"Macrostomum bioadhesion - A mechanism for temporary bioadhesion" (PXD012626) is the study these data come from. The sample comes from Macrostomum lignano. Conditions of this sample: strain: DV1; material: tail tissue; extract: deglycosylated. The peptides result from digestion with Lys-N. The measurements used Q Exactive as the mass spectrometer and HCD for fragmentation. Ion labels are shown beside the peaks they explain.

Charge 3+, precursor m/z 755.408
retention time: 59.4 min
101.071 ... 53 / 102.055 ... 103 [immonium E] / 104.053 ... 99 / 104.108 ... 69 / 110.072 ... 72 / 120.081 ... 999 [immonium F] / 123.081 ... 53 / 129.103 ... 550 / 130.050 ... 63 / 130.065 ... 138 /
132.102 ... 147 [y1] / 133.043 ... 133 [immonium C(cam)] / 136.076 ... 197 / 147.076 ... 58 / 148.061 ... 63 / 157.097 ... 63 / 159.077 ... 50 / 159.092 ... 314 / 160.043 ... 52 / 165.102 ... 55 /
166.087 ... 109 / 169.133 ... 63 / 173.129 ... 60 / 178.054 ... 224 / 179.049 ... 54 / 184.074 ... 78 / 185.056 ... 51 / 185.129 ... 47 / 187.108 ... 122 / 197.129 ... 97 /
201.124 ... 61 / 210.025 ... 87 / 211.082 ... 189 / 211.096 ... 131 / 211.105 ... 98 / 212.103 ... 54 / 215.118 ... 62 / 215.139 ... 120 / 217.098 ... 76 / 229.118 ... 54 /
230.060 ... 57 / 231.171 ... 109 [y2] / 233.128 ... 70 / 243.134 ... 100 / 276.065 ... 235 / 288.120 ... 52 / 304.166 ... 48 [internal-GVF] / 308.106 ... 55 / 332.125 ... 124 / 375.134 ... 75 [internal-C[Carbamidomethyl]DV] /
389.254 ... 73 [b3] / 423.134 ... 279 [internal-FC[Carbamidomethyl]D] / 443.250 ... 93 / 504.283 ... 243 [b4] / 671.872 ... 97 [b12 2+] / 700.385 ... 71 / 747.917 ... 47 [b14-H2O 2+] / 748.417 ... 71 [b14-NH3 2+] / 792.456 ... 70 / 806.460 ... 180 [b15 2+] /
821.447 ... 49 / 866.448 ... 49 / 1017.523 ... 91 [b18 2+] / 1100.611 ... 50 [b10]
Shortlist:
- KLFDPNKTGVIELGVFC[Carbamidomethyl]DVL (90%)
Formula: C104H166N24O30S | Theoretical neutral mass: 2263.1922 Da | Cleavages seen: 7 of 19 | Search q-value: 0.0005 | From protein: EF-hand domain-containing protein (A0A1I8GCD0) | Stretches of unproven order: K1-F3, P5-V10, I11-E12, L13-V15, F16-D18